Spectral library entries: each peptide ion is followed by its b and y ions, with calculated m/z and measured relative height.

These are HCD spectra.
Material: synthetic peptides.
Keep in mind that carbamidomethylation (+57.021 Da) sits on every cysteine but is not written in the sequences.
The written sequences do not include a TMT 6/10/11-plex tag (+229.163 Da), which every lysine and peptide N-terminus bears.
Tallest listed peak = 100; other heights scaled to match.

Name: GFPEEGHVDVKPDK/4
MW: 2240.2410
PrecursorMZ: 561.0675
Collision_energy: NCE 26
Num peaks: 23
376.28 6 y1
434.26 6 b2
465.95 26 y8+++
473.31 9 y4++
484.96 36 y9+++
492.24 68 b7++
522.84 27 y5++
527.97 27 y10+++
541.78 24 b8++
551.97 37 b11+++
580.36 100 y6++
588.36 32 y3
599.29 21 b9++
603.34 4 y12+++
622.66 16 b13+++
629.89 100 y7++
648.82 4 b10++
660.36 21 b4
698.42 8 y8++
726.93 13 y9++
789.40 21 b5
791.45 7 y10++
846.42 35 b6

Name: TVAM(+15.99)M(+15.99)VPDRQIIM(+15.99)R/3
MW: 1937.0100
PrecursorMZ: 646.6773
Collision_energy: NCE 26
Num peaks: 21
175.12 49 y1
322.15 2 y2
331.22 13 b1
416.74 100 y6++
430.29 9 b2
435.24 3 y3
501.32 11 b3
522.78 8 y8++
548.32 3 y4
572.32 7 y9++
631.83 8 b9++
648.36 17 b4
676.38 5 y5
695.85 9 b10++
752.40 22 b11++
754.87 6 y12++
804.41 8 y13++
808.94 28 b12++
882.46 23 b13++
894.46 8 b6
1106.54 15 b8

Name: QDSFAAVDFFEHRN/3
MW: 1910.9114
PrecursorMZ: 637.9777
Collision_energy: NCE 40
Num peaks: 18
120.08 100 immonium F
133.06 2 y1
213.61 4 y3++
289.16 11 y2
351.67 5 y5++
358.23 12 b1
425.20 2 y6++
426.22 39 y3
473.26 40 b2
555.26 18 y4
560.29 65 b3
702.33 18 y5
707.36 72 b4
778.39 65 b5
849.43 48 b6
964.43 16 y7
1063.53 11 b8
1134.53 2 y9

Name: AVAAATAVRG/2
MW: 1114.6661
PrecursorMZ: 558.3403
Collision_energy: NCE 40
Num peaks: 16
232.14 16 y2
301.21 100 b1
331.21 9 y3
400.28 51 b2
471.31 62 b3
503.29 8 y5
520.82 23 b9++
542.35 69 b4
574.33 15 y6
613.39 68 b5
645.37 24 y7
714.43 56 b6
716.40 55 y8
785.47 36 b7
815.47 45 y9
884.54 16 b8

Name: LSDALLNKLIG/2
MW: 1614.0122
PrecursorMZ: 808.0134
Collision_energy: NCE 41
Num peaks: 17
343.25 27 b1
430.29 12 b2
545.31 100 b3
616.35 59 b4
657.41 52 b8++
659.47 16 y4
713.96 29 b9++
729.43 61 b5
770.50 12 b10++
773.51 22 y5
842.52 34 b6
886.59 15 y6
956.56 28 b7
999.68 6 y7
1070.71 15 y8
1185.74 4 y9
1272.77 16 y10

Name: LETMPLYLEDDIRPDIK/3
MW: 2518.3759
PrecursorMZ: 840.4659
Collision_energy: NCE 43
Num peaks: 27
343.25 51 b1
351.22 9 y4++
376.28 38 y1
429.27 4 y5++
472.30 62 b2
485.82 100 y6++
489.36 69 y2
543.33 17 y7++
573.34 73 b3
600.84 5 y8++
604.39 12 y3
701.44 55 y4
704.39 64 b4
801.44 9 b5
803.44 5 y11++
859.98 2 y12++
908.51 13 y13++
914.52 29 b6
970.62 22 y6
1016.02 4 b15++
1077.59 11 b7
1085.65 4 y7
1200.68 3 y8
1442.81 3 y10
1549.77 4 b11
1605.87 4 y11
1816.01 4 y13

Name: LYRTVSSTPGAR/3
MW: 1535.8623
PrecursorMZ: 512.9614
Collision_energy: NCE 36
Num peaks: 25
175.12 100 y1
200.62 13 y4++
246.16 2 y2
251.14 3 y5++
303.18 6 y3
331.71 23 b3++
343.25 14 b1
382.24 7 b4++
400.23 52 y4
431.77 3 b5++
438.23 2 y9++
475.29 8 b6++
501.28 17 y5
506.32 14 b2
518.80 12 b7++
569.33 43 b8++
588.31 24 y6
597.81 12 y11++
617.85 6 b9++
646.36 71 b10++
675.34 56 y7
681.88 35 b11++
774.41 16 y8
875.46 22 y9
1137.65 5 b8

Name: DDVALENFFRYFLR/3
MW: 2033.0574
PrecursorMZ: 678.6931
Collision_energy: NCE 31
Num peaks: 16
175.12 77 y1
345.20 17 b1
460.22 48 b2
559.29 20 b3
581.81 100 y8++
598.33 20 y4
630.33 80 b4
718.87 12 b10++
743.41 51 b5
787.93 65 y12++
800.40 18 b11++
845.44 34 y13++
872.46 58 b6
873.94 71 b12++
930.48 81 b13++
986.50 18 b7

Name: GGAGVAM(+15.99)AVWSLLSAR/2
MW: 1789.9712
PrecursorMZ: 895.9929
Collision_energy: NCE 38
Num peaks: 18
175.12 89 y1
246.16 23 y2
287.19 39 b1
333.19 21 y3
344.21 39 b2
415.25 57 b3
446.27 21 y4
472.27 89 b4
559.36 23 y5
571.34 100 b5
642.38 77 b6
646.39 23 y6
789.41 12 b7
832.47 43 y7
860.45 21 b8
931.54 21 y8
959.52 23 b9
1002.57 38 y9

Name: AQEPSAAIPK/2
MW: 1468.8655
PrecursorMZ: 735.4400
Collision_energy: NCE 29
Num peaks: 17
301.21 11 b1
376.28 3 y1
429.27 11 b2
473.33 100 y2
558.31 47 b3
586.41 9 y3
655.36 1 b4
657.45 4 y4
728.49 3 y5
742.39 1 b5
813.43 7 b6
815.52 1 y6
884.47 23 b7
912.57 44 y7
997.55 63 b8
1041.61 7 y8
1169.67 5 y9

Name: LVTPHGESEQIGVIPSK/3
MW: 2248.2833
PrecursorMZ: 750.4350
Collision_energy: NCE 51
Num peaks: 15
343.25 43 b1
376.28 22 y1
389.24 22 b5++
417.76 17 b6++
442.32 49 b2
463.31 17 y2
482.28 10 b7++
525.79 4 b8++
543.37 100 b3
560.36 33 y3
590.31 2 b9++
640.42 3 b4
673.44 3 y4
777.48 5 b5
834.50 1 b6

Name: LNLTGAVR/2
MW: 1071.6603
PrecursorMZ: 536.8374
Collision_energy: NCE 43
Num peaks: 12
175.12 100 y1
274.19 6 y2
343.25 29 b1
402.25 12 y4
457.30 50 b2
503.29 12 y5
570.38 24 b3
616.38 11 y6
671.43 16 b4
728.45 59 b5
730.42 25 y7
799.49 35 b6

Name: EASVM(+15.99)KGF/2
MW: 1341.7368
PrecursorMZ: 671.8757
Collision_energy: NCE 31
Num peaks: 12
359.21 100 b1
430.25 49 b2
517.28 48 b3
560.83 27 b6++
580.37 38 y3
616.35 55 b4
727.40 18 y4
763.39 8 b5
826.47 8 y5
913.50 21 y6
984.54 29 y7
1120.64 64 b6

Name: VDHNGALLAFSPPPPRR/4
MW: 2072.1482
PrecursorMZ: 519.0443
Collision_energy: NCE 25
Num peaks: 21
291.17 18 b3++
348.19 36 b4++
360.22 36 y6++
376.70 55 b5++
403.74 9 y7++
412.22 82 b6++
444.27 9 b2
468.76 64 b7++
477.27 36 y8++
512.79 91 y9++
525.30 36 b8++
560.82 27 b9++
569.33 100 y10++
581.32 18 b3
622.38 9 y5
625.87 73 y11++
634.35 9 b10++
661.39 18 y12++
677.87 9 b11++
689.90 45 y13++
746.92 18 y14++